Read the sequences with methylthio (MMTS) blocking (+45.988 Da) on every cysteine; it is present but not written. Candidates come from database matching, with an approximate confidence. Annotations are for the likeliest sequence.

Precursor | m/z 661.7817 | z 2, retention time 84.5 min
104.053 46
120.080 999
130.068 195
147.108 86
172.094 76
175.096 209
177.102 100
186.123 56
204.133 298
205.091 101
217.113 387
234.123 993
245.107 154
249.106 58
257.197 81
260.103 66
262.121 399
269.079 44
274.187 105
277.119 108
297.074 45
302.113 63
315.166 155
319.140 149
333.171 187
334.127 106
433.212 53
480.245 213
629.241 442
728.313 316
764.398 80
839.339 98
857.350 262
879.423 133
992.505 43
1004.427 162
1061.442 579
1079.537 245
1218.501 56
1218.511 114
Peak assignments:
F immonium 120.080
y2-H2O 186.123
y2 204.133
a2 234.123
b2 262.121
int(CF-CO) 269.079
int(FE) 277.119
int(CF) 297.074
b3-NH3 302.113
y3-H2O 315.166
b3 319.140
y3 333.171
y4 480.245
y5 629.241
y6 728.313
y7-H2O 839.339
y7 857.350
y8 1004.427
y9 1061.442
What it could be:
1. NFGFEVCFEGK: high
PTMs: only the fixed ones
Molecular formula: C60H83N13O17S2
Calculated mass: 1321.5471 Da
Mass error: +1.3 ppm
Bond coverage: 8 of 10
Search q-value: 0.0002
Residues whose order the peaks leave open: N1-F2, G10-K11

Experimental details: Source organism: Acipenser baerii. The protein sample was treated with trypsin for digestion. The peptides were measured on Orbitrap Exploris 480.